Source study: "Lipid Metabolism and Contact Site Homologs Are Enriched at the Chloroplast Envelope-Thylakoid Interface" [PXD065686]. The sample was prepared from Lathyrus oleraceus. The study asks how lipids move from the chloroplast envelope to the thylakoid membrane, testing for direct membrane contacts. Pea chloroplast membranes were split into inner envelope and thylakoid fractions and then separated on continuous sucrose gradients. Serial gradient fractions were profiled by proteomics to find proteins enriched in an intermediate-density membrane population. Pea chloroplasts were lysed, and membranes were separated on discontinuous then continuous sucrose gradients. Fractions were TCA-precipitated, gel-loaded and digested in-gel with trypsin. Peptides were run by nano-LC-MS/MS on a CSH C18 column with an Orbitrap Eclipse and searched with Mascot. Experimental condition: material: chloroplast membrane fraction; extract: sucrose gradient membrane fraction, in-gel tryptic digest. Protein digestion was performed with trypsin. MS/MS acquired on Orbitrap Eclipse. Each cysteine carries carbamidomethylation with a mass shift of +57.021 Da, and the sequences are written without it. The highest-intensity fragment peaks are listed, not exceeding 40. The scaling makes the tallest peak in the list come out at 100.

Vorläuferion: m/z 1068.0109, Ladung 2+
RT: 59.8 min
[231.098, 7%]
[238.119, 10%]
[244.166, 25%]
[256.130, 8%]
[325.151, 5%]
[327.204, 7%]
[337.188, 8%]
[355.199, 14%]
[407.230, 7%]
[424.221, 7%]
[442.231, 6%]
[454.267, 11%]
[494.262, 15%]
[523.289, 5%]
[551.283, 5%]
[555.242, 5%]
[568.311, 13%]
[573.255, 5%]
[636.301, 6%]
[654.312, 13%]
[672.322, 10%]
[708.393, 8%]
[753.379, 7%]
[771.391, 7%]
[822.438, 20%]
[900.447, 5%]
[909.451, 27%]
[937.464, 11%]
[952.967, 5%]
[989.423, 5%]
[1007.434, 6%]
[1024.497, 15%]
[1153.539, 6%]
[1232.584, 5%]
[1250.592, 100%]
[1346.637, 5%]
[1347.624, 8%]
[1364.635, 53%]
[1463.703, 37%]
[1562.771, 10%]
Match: TESPGTVVNPESN[Deamidated]NTISYPK
Match probability: 95%
Lower-ranked matches: nothing close
PTMs: deamidation on N13
Mass error: +0.3 ppm
Share of listed intensity explained: 87%
Cleavages seen: 14 of 19
Source protein: SLH domain-containing protein (KIW84_012805, A0A9D5BIE7)
Residues the ladder does not order: T1-E2, P4-T6, T15-I16, P19-K20
Annotation: 231.098 (b2); 238.119 (internal PGT-18); 244.166 (y2); 256.130 (internal PGT); 355.199 (internal PGTV); 407.230 (y3); 454.267 (internal PGTVV); 494.262 (y4); 555.242 (b6-18); 568.311 (internal PGTVVN); 573.255 (b6); 654.312 (b7-18); 672.322 (b7); 708.393 (y6); 753.379 (b8-18); 771.391 (b8); 822.438 (y7); 900.447 (y17-18^2+); 909.451 (y17^2+); 937.464 (y8); 952.967 (y18^2+); 1024.497 (y9); 1153.539 (y10); 1232.584 (y11-18); 1250.592 (y11); 1346.637 (y12-18); 1364.635 (y12); 1463.703 (y13); 1562.771 (y14)